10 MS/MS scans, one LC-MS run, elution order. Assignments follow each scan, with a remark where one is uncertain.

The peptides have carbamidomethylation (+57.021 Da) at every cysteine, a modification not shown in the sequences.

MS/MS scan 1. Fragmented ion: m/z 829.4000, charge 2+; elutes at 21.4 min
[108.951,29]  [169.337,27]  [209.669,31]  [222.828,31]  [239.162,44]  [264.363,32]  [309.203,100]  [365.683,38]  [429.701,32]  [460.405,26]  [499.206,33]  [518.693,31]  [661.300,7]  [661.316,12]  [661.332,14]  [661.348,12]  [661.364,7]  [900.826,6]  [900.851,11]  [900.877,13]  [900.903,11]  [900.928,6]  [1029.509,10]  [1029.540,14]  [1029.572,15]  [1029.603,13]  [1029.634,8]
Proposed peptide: not identified

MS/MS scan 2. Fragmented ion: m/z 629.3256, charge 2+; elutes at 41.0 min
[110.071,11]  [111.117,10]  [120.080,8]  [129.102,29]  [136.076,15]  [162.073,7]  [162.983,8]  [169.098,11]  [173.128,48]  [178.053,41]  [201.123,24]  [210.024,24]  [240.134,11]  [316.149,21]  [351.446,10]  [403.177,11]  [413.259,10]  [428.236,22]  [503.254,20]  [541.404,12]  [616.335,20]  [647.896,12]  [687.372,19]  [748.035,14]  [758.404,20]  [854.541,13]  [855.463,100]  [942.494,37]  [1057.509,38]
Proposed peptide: SLDSPAALAERGA, 99%
Peak annotations: {"503.254": "y5", "616.335": "y6", "687.372": "y7", "758.404": "y8", "855.463": "y9", "428.236": "y9^2+", "942.494": "y10", "1057.509": "y11", "201.123": "b2", "316.149": "b3", "403.177": "b4", "173.128": "a2", "169.098": "internal PA", "240.134": "internal PAA"}

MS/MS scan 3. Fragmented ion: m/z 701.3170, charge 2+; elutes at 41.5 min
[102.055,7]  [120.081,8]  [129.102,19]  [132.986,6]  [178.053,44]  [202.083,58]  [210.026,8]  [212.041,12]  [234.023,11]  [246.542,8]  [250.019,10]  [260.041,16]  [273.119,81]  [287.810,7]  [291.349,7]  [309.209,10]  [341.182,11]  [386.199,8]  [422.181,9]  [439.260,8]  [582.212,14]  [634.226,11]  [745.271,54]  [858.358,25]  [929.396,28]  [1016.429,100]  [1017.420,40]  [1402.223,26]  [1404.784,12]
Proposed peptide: SNAISALYCRCS, 99%
Peak annotations: {"422.181": "y3", "582.212": "y4", "745.271": "y5", "858.358": "y6", "929.396": "y7", "1016.429": "y8", "202.083": "b2", "273.119": "b3", "386.199": "b4"}

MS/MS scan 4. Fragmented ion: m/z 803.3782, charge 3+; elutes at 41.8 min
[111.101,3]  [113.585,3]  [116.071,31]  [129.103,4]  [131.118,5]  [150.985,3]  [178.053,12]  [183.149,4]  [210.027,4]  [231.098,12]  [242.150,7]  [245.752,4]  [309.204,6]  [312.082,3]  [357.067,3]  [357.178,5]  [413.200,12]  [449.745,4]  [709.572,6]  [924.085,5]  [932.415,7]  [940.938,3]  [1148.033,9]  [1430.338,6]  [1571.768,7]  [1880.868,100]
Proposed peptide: LQDTEEKSRSFSASQADPLSDP, 90%
Peak annotations: {"116.071": "y1", "231.098": "y2", "1148.033": "y21^2+", "242.150": "b2", "357.178": "b3", "1880.868": "b17", "940.938": "b17^2+", "413.200": "y4-H2O"}

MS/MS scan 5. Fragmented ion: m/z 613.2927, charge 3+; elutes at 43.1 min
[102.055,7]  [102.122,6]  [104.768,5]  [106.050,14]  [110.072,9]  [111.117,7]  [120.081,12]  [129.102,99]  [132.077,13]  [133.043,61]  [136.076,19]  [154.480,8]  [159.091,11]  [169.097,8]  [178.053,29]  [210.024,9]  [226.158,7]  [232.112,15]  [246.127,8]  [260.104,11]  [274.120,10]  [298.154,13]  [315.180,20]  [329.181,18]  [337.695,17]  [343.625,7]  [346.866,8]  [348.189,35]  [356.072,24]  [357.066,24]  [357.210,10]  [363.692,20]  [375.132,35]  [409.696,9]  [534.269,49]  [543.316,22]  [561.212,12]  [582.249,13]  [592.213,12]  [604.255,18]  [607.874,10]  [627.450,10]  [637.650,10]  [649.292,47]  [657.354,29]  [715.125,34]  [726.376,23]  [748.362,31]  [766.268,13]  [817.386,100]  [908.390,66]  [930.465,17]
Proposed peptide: KVESVNCICVDWKGGS, 99%
Peak annotations: {"106.050": "y1", "348.189": "y4", "534.269": "y5", "649.292": "y6", "748.362": "y7", "908.390": "y8", "357.210": "b3", "543.316": "b5", "657.354": "b6", "329.181": "b6^2+", "817.386": "b7", "930.465": "b8", "582.249": "y10-H2O^2+", "232.112": "internal CV-CO", "246.127": "internal CI-CO", "260.104": "internal CV", "274.120": "internal CI", "315.180": "internal WK", "375.132": "internal CVD", "561.212": "internal CVDW", "102.055": "E immonium", "133.043": "C(cam) immonium", "159.091": "W immonium"}

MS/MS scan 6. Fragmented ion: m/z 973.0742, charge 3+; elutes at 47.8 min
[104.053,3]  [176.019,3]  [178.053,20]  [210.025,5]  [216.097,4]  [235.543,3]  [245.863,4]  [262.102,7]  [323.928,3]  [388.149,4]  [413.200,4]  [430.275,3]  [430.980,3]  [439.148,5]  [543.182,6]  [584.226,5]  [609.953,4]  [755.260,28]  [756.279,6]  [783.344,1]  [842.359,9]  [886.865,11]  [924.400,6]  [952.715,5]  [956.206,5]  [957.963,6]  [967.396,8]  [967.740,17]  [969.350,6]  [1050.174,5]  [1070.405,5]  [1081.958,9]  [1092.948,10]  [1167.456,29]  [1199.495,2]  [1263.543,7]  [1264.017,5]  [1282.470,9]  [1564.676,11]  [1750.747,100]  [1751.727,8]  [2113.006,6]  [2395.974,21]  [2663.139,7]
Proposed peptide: unidentified

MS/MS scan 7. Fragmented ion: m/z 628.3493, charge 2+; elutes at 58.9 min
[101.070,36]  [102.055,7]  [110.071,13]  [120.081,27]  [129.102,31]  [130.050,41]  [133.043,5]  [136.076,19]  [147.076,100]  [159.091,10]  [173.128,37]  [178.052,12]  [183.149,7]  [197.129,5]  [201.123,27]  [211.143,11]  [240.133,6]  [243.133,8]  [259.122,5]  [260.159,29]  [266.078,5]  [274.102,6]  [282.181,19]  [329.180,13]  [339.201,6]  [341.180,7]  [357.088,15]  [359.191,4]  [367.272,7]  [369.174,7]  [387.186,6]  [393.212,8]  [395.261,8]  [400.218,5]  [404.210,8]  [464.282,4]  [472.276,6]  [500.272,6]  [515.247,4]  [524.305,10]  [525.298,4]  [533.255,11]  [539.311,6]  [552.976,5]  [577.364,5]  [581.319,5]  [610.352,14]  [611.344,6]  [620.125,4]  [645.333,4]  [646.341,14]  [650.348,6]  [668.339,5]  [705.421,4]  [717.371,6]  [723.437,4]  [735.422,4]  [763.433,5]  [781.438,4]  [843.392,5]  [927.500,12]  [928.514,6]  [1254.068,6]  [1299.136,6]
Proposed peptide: SLQPLALEGSLQ, 99%
Peak annotations: {"147.076": "y1", "260.159": "y2", "404.210": "y4", "533.255": "y5", "646.341": "y6", "717.371": "y7", "927.500": "y9", "201.123": "b2", "329.180": "b3", "539.311": "b5", "610.352": "b6", "723.437": "b7", "130.050": "y1-NH3", "243.133": "y2-NH3", "387.186": "y4-NH3", "515.247": "y5-H2O", "705.421": "b7-H2O", "173.128": "a2", "183.149": "internal PL-CO", "211.143": "internal PL", "274.102": "internal EGS", "282.181": "internal PLA", "339.201": "internal LQP", "395.261": "internal PLAL", "524.305": "internal PLALE", "101.070": "Q immonium", "102.055": "E immonium"}

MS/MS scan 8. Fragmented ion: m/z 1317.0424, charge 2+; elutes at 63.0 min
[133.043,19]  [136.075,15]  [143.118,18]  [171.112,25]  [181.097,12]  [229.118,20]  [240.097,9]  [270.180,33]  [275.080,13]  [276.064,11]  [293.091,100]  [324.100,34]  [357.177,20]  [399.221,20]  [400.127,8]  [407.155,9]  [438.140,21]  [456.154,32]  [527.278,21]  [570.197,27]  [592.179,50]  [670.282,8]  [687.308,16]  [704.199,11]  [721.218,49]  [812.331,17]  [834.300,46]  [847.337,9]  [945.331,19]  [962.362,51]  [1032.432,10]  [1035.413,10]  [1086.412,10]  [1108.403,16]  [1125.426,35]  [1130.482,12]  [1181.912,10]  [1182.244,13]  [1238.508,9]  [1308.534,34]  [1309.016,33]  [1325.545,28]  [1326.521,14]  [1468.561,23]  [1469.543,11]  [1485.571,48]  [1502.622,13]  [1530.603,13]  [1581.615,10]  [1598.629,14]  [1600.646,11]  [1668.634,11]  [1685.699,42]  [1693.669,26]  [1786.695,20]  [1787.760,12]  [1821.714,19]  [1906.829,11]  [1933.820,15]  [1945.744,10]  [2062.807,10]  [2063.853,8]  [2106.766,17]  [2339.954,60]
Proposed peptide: unknown

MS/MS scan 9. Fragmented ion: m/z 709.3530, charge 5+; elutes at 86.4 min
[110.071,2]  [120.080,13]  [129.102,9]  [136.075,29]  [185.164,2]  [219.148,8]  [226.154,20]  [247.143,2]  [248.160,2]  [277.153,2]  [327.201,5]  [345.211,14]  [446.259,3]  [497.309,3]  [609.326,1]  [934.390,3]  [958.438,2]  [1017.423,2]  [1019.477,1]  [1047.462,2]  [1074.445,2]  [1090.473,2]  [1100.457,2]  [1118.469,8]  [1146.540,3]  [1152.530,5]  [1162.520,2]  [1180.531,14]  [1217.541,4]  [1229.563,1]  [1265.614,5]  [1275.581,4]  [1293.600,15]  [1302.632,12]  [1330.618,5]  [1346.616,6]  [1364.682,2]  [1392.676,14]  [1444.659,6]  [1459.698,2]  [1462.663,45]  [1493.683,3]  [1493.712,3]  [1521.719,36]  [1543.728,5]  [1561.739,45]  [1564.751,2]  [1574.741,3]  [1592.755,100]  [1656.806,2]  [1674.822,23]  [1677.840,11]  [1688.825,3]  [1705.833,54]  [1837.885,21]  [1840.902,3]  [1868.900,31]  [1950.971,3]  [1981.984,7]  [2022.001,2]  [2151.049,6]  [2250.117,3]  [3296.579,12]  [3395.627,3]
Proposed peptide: not identified

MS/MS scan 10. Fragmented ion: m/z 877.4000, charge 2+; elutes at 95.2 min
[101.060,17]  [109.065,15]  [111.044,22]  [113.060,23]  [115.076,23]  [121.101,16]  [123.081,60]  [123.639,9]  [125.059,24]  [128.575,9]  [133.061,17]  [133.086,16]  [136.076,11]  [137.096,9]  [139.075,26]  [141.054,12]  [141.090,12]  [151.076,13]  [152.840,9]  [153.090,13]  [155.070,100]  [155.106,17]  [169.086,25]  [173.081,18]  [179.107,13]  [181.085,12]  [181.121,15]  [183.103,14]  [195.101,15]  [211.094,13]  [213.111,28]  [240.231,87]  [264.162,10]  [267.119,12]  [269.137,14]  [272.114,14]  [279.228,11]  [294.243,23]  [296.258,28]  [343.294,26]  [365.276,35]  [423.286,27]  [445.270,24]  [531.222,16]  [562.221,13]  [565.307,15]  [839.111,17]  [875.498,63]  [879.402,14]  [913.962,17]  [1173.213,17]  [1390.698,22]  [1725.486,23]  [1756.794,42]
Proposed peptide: no peptide assigned

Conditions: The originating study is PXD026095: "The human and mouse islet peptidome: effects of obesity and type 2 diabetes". Species in the dataset: Homo sapiens and Mus musculus. Enzyme: none (no digestion step). Mass spectrometer: Q Exactive.